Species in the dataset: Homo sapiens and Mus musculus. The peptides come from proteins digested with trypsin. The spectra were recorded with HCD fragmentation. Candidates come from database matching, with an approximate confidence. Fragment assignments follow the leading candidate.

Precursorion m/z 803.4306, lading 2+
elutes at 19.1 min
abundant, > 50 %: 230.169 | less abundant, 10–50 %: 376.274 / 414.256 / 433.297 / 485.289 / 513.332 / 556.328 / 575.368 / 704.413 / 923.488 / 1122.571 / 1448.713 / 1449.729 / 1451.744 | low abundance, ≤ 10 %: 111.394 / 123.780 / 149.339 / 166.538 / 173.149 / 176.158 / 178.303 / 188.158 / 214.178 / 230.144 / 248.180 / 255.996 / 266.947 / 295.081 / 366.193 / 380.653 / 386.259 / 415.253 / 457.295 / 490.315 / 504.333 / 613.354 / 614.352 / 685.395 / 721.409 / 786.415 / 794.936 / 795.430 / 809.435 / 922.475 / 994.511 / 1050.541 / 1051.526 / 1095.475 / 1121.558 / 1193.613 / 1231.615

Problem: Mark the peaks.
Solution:
376.274: y1
490.315: y2
721.409: y5
922.475: y8
1050.541: y10
1121.558: y11
414.256: b2
485.289: b3
556.328: b4
613.354: b5
386.259: a2
457.295: a3
230.169: whole tag

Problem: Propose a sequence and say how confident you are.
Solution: [TMT6plex]-PSAAGAGGSSSGNK[TMT6plex], probability 0.99

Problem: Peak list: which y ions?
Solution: y1, y2, y5, y8, y10 and y11.

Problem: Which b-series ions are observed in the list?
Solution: b2, b3, b4 and b5.

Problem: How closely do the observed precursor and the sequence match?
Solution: Computed m/z 803.4335, giving -3.6 ppm error.